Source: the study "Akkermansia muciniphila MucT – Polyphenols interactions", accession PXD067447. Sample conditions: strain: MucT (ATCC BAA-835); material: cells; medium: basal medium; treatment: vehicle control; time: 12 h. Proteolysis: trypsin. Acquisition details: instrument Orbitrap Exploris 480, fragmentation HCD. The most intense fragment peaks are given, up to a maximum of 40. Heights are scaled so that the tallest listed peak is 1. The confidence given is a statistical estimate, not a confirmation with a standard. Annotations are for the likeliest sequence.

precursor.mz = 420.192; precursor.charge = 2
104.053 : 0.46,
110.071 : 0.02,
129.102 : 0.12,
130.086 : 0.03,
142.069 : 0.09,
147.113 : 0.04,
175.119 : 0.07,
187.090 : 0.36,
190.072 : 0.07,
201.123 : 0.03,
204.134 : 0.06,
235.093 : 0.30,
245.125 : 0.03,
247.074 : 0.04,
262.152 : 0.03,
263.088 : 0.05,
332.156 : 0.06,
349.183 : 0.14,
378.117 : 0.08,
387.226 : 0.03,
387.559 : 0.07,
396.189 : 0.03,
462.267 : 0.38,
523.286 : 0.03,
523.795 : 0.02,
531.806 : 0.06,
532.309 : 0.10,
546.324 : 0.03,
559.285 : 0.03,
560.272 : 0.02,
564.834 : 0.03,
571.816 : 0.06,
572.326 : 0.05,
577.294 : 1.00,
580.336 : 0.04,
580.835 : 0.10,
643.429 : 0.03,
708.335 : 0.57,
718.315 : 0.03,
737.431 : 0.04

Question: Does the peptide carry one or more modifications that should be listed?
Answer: No, nothing to report.

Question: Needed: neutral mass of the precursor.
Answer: That works out to 838.369 Da: (m/z − 1.00728) × 2.

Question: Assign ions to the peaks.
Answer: y1 +R = 175.12, y2 +S = 262.15, y3 +S = 349.18, y4 +I = 462.27, y5 +D = 577.29, y6 +M = 708.34, b2 +MM = 263.09, b3 +D = 378.12, y2-NH3 = 245.13, y3-NH3 = 332.16, y5-H2O = 559.29, y5-NH3 = 560.27, a2 = 235.09, int. IS = 201.12, int. MD = 247.07, imm(M) = 104.05

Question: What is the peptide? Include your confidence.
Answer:
1. MMDISSR	0.99

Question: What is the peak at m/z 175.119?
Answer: The peak at m/z 175.119 belongs to y1, i.e. the last residue (R), charge 1+.

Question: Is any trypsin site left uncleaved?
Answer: It has none.

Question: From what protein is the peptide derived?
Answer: Polyphosphate kinase-2-related domain-containing protein (Amuc_0478, B2UNU6), residues 1 to 7.

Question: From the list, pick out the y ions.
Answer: y1, y2, y3, y4, y5 and y6.